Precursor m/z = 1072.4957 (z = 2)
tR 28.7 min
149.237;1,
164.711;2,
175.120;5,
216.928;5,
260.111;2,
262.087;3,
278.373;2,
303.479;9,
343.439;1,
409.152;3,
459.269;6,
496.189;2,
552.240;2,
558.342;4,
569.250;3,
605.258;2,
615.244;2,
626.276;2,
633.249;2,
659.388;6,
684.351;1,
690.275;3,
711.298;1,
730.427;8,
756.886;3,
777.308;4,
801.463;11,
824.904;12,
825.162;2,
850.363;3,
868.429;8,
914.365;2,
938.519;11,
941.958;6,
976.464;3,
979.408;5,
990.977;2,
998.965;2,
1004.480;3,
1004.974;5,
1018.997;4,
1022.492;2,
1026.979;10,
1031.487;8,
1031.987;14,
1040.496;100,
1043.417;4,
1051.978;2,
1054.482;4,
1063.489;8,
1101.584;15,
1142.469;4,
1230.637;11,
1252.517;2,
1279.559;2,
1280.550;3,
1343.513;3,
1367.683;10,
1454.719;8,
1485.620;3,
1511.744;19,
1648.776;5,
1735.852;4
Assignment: M(ox)NFSHGSHEYHAATVANVR
Match confidence: 99%
Molecular formula: C91H134N30O29S
Precursor mass error: +5.4 ppm
Intensity explained: 76%
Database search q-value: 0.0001
Organism: Drosophila melanogaster
Measured neutral mass: 2142.977 Da
Stretches of unproven order: A16-V18
Peak assignments:
y1+ 175.120
b2+ 262.087
b3+ 409.152
y4+ 459.269
b4+ 496.189
y5+ 558.342
b5-CH4SO+ 569.250
b5-H2O+ 615.244
b6-CH4SO+ 626.276
b5+ 633.249
y6+ 659.388
y12++ 684.351
b6+ 690.275
y7+ 730.427
b7+ 777.308
y8+ 801.463
y15++ 824.904
b8-CH4SO+ 850.363
y16++ 868.429
b8+ 914.365
y9+ 938.519
y17++ 941.958
b9-CH4SO+ 979.408
y18++ 998.965
parent-CH4SO++ 1040.496
b9+ 1043.417
parent-H2O++ 1063.489
y10+ 1101.584
b10-CH4SO+ 1142.469
y11+ 1230.637
b11+ 1343.513
y12+ 1367.683
y13+ 1454.719
b13+ 1485.620
y14+ 1511.744
y15+ 1648.776
y16+ 1735.852

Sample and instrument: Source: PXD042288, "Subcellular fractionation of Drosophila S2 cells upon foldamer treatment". Taxon: Drosophila melanogaster. Sample details: material: cultured cells; medium: Schneider's Drosophila medium; time: 48 h. Proteolysis: trypsin. Instrument: Q Exactive HF, HCD.